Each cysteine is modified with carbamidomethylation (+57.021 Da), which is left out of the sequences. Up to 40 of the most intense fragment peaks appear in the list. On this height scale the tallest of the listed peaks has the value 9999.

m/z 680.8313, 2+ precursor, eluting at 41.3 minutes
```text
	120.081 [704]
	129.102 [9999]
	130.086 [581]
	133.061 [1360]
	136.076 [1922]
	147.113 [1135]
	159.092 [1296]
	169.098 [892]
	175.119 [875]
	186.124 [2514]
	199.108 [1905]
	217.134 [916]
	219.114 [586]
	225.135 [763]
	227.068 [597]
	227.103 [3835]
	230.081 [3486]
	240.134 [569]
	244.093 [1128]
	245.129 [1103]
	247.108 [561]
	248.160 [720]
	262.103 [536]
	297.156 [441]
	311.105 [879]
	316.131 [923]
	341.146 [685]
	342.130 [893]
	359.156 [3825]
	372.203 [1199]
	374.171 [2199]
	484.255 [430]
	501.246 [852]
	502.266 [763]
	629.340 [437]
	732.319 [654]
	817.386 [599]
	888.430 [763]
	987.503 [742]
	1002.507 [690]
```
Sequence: GKWEKPFEPEN (confidence 0.99)
PTMs: none
Chemical formula: C63H89N15O19
Mass error: +1.6 ppm
Share of listed intensity explained: 38%
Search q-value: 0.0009
Neutral mass: 1359.648 Da
Identified fragments:
120.081 → F immonium
133.061 → y(1)
159.092 → W immonium
169.098 → b(2)-NH3
186.124 → b(2)
244.093 → y(2)-H2O
262.103 → y(2)
341.146 → y(3)-H2O
342.130 → y(3)-NH3
359.156 → y(3)
372.203 → b(3)
374.171 → internal-PFE
501.246 → b(4)
502.266 → internal-EKPF
629.340 → b(5)
732.319 → y(6)
1002.507 → b(8)

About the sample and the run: Protease for the digest: trypsin. The mass spectrometer used was Q Exactive, with HCD as the fragmentation method.